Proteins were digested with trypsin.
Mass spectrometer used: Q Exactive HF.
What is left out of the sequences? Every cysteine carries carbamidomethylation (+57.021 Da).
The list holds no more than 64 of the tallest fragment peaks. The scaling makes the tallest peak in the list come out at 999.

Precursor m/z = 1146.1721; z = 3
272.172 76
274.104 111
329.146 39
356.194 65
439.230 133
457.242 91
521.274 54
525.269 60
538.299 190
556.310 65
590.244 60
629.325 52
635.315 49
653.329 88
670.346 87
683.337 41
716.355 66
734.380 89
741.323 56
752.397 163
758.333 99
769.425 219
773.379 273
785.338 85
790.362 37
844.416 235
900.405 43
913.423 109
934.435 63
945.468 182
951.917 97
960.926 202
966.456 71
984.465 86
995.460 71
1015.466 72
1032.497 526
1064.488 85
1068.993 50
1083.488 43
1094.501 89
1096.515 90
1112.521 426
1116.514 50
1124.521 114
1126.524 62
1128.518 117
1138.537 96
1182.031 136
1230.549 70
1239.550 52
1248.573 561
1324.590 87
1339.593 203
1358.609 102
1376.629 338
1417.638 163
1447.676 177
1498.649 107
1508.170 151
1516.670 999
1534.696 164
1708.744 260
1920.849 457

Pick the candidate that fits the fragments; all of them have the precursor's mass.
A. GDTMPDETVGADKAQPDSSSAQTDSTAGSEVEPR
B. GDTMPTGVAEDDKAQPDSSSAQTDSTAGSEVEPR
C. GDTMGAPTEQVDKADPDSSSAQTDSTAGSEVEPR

Candidate B, GDTMPTGVAEDDKAQPDSSSAQTDSTAGSEVEPR.

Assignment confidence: 99%
Assignments:
- 272.172: y2
- 274.104: b3
- 629.325: y5
- 716.355: y6
- 741.323: b8-H2O
- 773.379: y7
- 844.416: y8
- 945.468: y9
- 951.917: b19++
- 960.926: y19++
- 1015.466: y10-NH3
- 1032.497: y10
- 1124.521: y22++
- 1182.031: y23++
- 1230.549: y12-H2O
- 1239.550: y24++
- 1248.573: y12
- 1339.593: y26++
- 1358.609: y13-H2O
- 1376.629: y13
- 1417.638: y28++
- 1447.676: y14
- 1498.649: b15-H2O
- 1508.170: y30-NH3++
- 1516.670: b15
- 1534.696: y15
- 1708.744: y17
- 1920.849: y19